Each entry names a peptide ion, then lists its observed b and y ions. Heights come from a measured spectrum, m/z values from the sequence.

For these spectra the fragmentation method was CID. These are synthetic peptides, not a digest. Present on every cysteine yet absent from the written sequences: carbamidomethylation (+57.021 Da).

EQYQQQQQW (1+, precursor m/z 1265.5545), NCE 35
461.214  50 y3
549.230  30 b4
589.273  110 y4
677.289  90 b5
717.331  160 y5
805.348  240 b6
845.390  160 y6
933.406  460 b7
1008.453  360 y7
1061.465  999 b8
1136.512  20 y8

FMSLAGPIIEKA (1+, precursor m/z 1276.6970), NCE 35
460.277  50 y4
479.232  50 b4
550.269  170 b5
607.291  140 b6
670.413  470 y6
704.344  60 b7
727.435  999 y7
798.472  330 y8
817.428  549 b8
911.556  220 y9
930.512  559 b9
1059.554  539 b10
1129.629  50 y11
1187.649  260 b11

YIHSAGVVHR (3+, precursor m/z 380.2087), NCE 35
156.593  30 y2^2
175.119  40 y1
206.127  110 y3^2
251.126  10 b4^2
255.661  20 y4^2
277.155  110 b2
284.172  50 y5^2
286.645  30 b5^2
312.178  190 y2
315.156  10 b6^2
319.690  30 y6^2
363.206  210 y7^2
364.690  70 b7^2
411.246  260 y3
414.214  90 b3
431.736  999 y8^2
482.754  30 b9^2
488.278  60 y9^2
510.315  10 y4
567.336  30 y5
629.304  40 b6
638.373  20 y6
725.405  20 y7
728.373  100 b7

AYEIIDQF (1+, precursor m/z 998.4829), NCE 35
294.145  20 y2
364.150  140 b3
409.172  40 y3
477.234  410 b4
522.256  100 y4
590.318  470 b5
635.340  120 y5
705.345  300 b6
764.383  60 y6
833.404  999 b7